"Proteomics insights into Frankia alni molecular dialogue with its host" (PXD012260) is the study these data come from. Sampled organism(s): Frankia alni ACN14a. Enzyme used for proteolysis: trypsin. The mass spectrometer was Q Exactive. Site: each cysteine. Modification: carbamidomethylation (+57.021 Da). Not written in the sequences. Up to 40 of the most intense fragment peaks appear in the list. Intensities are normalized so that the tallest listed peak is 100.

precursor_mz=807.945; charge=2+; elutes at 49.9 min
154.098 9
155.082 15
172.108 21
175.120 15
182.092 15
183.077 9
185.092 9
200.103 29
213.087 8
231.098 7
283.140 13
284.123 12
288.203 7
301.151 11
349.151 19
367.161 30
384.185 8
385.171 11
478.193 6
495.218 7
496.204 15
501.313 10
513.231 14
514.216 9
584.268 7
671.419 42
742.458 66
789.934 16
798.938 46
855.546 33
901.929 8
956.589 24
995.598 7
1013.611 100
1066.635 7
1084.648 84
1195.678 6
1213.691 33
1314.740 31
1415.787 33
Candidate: QATTEAGTIAGLNVLR
Match probability: 99%
Calculated monoisotopic mass: 1613.8737 Da; Explained intensity: 84%; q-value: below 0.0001; Protein match: Chaperone protein DnaK (dnaK, Q0RBC4); Protein's organism: Frankia alni; Observed mass: 1613.875 Da; Order taken from the database: Q1-A2, G11-L12, N13-V14
What each peak is:
| m/z | ion |
|---|---|
| 175.12 | y1 |
| 288.20 | y2 |
| 501.31 | y4 |
| 671.42 | y6 |
| 742.46 | y7 |
| 855.55 | y8 |
| 956.59 | y9 |
| 1013.61 | y10 |
| 1084.65 | y11 |
| 1213.69 | y12 |
| 1314.74 | y13 |
| 1415.79 | y14 |
| 200.10 | b2 |
| 301.15 | b3 |
| 995.60 | y10-H2O |
| 1066.64 | y11-H2O |
| 1195.68 | y12-H2O |
| 182.09 | b2-H2O |
| 183.08 | b2-NH3 |
| 283.14 | b3-H2O |
| 284.12 | b3-NH3 |
| 384.19 | b4-H2O |
| 385.17 | b4-NH3 |
| 513.23 | b5-H2O |
| 514.22 | b5-NH3 |
| 584.27 | b6-H2O |
| 172.11 | a2 |
| 798.94 | precursor-H2O++ |
| 213.09 | internal-TE-H2O |
| 231.10 | internal-TE |